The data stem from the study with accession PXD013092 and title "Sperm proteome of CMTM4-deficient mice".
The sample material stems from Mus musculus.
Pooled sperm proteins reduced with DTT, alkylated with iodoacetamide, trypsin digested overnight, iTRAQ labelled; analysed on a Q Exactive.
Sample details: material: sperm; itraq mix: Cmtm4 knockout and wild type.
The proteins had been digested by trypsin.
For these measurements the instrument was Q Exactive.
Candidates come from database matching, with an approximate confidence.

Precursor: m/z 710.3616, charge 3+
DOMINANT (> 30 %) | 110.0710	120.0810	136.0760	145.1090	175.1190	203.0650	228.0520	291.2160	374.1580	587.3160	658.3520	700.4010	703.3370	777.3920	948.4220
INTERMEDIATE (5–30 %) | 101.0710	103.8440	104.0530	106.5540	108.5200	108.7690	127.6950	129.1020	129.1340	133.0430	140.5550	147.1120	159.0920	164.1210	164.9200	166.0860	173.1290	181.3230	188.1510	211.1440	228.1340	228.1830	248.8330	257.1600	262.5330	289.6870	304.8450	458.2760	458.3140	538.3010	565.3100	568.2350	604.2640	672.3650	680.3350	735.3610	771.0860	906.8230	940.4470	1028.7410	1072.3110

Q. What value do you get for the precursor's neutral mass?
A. 2128.063 Da, found by subtracting 1.00728 from the m/z and multiplying the difference by 3.

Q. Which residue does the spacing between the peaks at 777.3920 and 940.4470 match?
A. Spacing 163.0550 -> tyrosine (Y), residue mass 163.0633.

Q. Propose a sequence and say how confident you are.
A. {"(itraq4)-EALELLDFNYPDQYVR": "secure, 99%"}

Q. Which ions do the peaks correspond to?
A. 101.0710 immonium Q | 120.0810 immonium F | 136.0760 immonium Y | 145.1090 whole tag | 175.1190 y1 | 257.1600 y2-NH3 | 458.2760 b3 | 565.3100 y4 | 587.3160 b4 | 680.3350 y5 | 700.4010 b5 | 777.3920 y6 | 940.4470 y7

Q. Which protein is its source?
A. Phosphatidylinositol 4,5-bisphosphate 3-kinase catalytic subunit beta isoform (Pik3cb, Q8BTI9), residues 599 to 614.

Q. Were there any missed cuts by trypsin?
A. Missed sites: 0.

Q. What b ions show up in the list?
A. b3, b4 and b5.